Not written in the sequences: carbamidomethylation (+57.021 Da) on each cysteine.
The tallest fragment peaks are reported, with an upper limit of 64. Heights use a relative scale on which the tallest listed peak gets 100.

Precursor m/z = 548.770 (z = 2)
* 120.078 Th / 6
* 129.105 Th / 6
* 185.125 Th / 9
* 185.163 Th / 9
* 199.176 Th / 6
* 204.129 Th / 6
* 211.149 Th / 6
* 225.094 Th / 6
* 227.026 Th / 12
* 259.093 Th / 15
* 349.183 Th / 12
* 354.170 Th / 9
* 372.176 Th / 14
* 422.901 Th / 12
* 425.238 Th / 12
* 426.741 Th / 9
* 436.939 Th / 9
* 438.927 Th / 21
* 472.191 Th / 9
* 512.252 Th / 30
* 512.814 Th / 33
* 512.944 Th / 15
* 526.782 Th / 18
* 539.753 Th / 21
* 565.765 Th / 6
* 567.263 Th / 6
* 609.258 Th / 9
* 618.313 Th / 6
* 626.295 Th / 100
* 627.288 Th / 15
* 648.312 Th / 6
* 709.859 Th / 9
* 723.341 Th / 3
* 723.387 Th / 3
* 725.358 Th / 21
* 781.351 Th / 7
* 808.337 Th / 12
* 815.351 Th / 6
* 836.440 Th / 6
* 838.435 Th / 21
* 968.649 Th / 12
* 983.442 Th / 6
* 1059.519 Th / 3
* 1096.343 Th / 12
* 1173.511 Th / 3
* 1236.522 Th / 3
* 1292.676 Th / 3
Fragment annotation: y(3) 349.18, y(4) 512.25, y(5) 626.30, y(6) 725.36, y(7) 838.44, b(2) 259.09, b(3) 372.18, y(5)-NH3 609.26, b(3)-H2O 354.17
Peptide candidates:
#1 EELVNYSSR: 99%
Modifications: none
Cleavages seen: 5 of 8
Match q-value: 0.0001
Protein: Clathrin assembly protein (CEY00_Acc22674, A0A2R6Q375)
Taxon: Actinidia chinensis
Observed mass: 1095.525 Da
Order not shown by the fragments: S7-R9

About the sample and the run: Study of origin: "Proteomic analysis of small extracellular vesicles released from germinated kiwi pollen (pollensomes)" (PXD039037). Taxonomy: Actinidia chinensis. Experimental condition: material: extracellular vesicles from pollen; treatment: germinated pollen; medium: germination medium (10% sucrose, boric acid, calcium nitrate). Digestion protease: trypsin. Instrument | TripleTOF 6600.